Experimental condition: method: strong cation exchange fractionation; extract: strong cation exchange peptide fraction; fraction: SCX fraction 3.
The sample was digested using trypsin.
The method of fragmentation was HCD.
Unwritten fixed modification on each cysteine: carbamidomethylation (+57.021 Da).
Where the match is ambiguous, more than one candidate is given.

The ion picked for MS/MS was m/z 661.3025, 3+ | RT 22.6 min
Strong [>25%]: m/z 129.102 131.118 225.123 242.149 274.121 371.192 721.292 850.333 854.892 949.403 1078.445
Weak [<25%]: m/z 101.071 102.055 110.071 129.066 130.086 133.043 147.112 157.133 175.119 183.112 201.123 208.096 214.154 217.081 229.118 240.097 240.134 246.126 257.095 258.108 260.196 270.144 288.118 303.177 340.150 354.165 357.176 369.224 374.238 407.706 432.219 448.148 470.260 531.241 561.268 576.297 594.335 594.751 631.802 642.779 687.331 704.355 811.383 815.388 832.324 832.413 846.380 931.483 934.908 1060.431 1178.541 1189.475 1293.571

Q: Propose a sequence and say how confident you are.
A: LCSAEKN(deam)SCVQQSDNLK (near certain)

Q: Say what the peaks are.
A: y1-18 = 129.10, b2 = 274.12, y15^2 = 854.89, y5 = 576.30, y6 = 704.36, y7 = 832.41, y7-17 = 815.39, imm. E = 102.06, y1 = 147.11, a2 = 246.13, imm. Q = 101.07, y11 = 1293.57, y16^2 = 934.91, imm. C(cam) = 133.04, y3 = 374.24, y6-17 = 687.33, y7-18^2 = 407.71, y10 = 1178.54, y2 = 260.20, y8 = 931.48, internal-CSAE = 448.15, y15-17^2 = 846.38, y14^2 = 811.38, y1-17 = 130.09, internal-SAE = 288.12

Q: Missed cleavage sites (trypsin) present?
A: 1 left uncut: after K6.

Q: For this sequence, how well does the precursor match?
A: From the calculated m/z, 661.3033, an error of -1.2 ppm follows.